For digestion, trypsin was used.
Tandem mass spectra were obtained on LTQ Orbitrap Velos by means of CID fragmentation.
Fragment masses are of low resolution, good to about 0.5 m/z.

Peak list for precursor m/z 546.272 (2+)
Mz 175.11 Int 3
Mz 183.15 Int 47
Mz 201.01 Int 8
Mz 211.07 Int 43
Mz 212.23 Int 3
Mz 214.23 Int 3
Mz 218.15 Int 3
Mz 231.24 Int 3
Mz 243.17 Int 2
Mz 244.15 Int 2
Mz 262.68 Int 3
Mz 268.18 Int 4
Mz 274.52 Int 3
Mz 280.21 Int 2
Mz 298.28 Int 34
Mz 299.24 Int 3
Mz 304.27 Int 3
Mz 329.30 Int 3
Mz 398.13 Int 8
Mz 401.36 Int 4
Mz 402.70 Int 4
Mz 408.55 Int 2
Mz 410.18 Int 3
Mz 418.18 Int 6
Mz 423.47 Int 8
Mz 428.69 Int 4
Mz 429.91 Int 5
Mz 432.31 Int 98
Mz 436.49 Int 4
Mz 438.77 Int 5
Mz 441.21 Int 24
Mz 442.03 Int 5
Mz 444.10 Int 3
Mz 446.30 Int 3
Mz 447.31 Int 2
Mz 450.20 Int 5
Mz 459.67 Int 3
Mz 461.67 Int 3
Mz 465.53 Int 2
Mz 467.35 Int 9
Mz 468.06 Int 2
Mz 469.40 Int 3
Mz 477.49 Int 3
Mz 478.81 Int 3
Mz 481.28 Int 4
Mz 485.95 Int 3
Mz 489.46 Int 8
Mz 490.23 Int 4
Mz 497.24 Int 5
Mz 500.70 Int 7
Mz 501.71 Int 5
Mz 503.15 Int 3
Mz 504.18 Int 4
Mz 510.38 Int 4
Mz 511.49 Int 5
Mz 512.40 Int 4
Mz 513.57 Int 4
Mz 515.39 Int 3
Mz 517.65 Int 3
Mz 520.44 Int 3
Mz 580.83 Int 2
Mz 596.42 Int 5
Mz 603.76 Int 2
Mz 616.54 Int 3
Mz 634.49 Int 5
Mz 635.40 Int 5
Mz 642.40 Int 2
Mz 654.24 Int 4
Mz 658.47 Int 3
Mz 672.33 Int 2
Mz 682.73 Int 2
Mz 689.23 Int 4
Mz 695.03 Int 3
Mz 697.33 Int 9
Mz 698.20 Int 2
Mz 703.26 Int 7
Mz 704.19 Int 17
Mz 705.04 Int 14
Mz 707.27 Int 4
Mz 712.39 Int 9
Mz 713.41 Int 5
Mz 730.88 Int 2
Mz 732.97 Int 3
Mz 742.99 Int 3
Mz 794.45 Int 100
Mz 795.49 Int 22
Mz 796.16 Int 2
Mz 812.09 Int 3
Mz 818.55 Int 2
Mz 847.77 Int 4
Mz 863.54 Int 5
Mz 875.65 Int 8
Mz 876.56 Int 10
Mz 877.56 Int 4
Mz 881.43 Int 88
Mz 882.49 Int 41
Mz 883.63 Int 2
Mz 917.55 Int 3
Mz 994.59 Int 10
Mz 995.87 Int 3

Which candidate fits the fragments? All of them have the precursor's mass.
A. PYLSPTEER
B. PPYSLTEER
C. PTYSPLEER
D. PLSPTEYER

Option: D; peptide: PLSPTEYER. b and y ion matches: 5 for A, 4 for B, 5 for C and 13 for D.

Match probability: 99%
Identified fragments: 175.11: y1 | 304.27: y2 | 467.35: y3 | 596.42: y4 | 697.33: y5 | 794.45: y6 | 881.43: y7 | 441.21: y7(2+) | 994.59: y8 | 211.07: b2 | 298.28: b3 | 917.55: b8 | 432.31: y7-18(2+) | 280.21: b3-18 | 183.15: a2 | 698.20: y5 M+1 | 795.49: y6 M+1 | 882.49: y7 M+1